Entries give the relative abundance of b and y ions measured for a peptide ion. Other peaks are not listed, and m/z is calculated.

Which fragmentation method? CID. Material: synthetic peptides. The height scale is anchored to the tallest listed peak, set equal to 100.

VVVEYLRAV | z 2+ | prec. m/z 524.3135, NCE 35
189.12 ... 6 = y2
199.14 ... 34 = b2
298.21 ... 11 = b3
311.19 ... 1 = y5^2+
345.22 ... 23 = y3
375.71 ... 1 = y6^2+
425.25 ... 47 = y7^2+
427.26 ... 15 = b4
430.26 ... 16 = b7^2+
458.31 ... 31 = y4
465.77 ... 22 = b8^2+
474.78 ... 2 = y8^2+
590.32 ... 14 = b5
621.37 ... 42 = y5
703.40 ... 13 = b6
750.41 ... 43 = y6
849.48 ... 100 = y7
859.50 ... 20 = b7
930.54 ... 13 = b8
948.55 ... 2 = y8

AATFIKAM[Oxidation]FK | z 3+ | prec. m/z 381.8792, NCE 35
143.08 ... 11 = b2
147.11 ... 1 = y1
221.11 ... 1 = y3^2+
244.13 ... 3 = b3
256.63 ... 1 = y4^2+
294.18 ... 1 = y2
316.69 ... 1 = b6^2+
320.68 ... 1 = y5^2+
352.21 ... 11 = b7^2+
391.20 ... 1 = b4
441.22 ... 1 = y3
450.75 ... 34 = y7^2+
499.26 ... 1 = b9^2+
501.28 ... 100 = y8^2+
504.28 ... 2 = b5
512.25 ... 3 = y4
536.80 ... 29 = y9^2+
632.38 ... 1 = b6
640.35 ... 1 = y5
703.41 ... 1 = b7
753.43 ... 1 = y6
850.45 ... 1 = b8
900.50 ... 1 = y7

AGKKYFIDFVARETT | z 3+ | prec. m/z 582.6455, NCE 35
193.13 ... 1 = b4^2+
221.11 ... 1 = y2
257.16 ... 2 = b3
274.66 ... 1 = b5^2+
289.15 ... 1 = y5^2+
338.68 ... 8 = y6^2+
348.20 ... 3 = b6^2+
350.16 ... 1 = y3
385.26 ... 4 = b4
404.74 ... 27 = b7^2+
412.22 ... 11 = y7^2+
462.25 ... 68 = b8^2+
469.73 ... 2 = y8^2+
506.26 ... 27 = y4
535.79 ... 64 = b9^2+
548.32 ... 7 = b5
577.29 ... 65 = y5
585.32 ... 2 = b10^2+
620.84 ... 16 = b11^2+
676.36 ... 83 = y6
681.34 ... 3 = y11^2+
695.39 ... 18 = b6
698.89 ... 18 = b12^2+
745.39 ... 6 = y12^2+
763.41 ... 43 = b13^2+
808.47 ... 36 = b7
809.44 ... 20 = y13^2+
813.94 ... 100 = b14^2+
823.43 ... 70 = y7
837.95 ... 2 = y14^2+
923.50 ... 19 = b8
938.46 ... 39 = y8
1051.54 ... 2 = y9
1070.57 ... 7 = b9
1169.64 ... 1 = b10
1198.61 ... 1 = y10
1361.67 ... 1 = y11

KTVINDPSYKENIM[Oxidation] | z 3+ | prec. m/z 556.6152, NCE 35
166.05 ... 9 = y1
221.65 ... 1 = b4^2+
230.15 ... 1 = b2
278.68 ... 1 = b5^2+
279.14 ... 4 = y2
325.66 ... 1 = y5^2+
329.22 ... 2 = b3
336.19 ... 1 = b6^2+
384.72 ... 1 = b7^2+
393.18 ... 1 = y3
428.23 ... 1 = b8^2+
442.30 ... 6 = b4
522.22 ... 2 = y4
556.35 ... 1 = b5
573.81 ... 1 = b10^2+
613.77 ... 2 = y10^2+
638.33 ... 3 = b11^2+
650.32 ... 13 = y5
670.31 ... 2 = y11^2+
671.37 ... 31 = b6
695.35 ... 20 = b12^2+
719.85 ... 1 = y12^2+
751.90 ... 100 = b13^2+
768.43 ... 1 = b7
770.37 ... 5 = y13^2+
813.38 ... 10 = y6
855.46 ... 5 = b8
900.41 ... 3 = y7
997.47 ... 1 = y8
1018.52 ... 3 = b9
1112.49 ... 1 = y9
1146.62 ... 1 = b10
1226.54 ... 1 = y10
1275.66 ... 1 = b11
1339.62 ... 1 = y11
1389.70 ... 1 = b12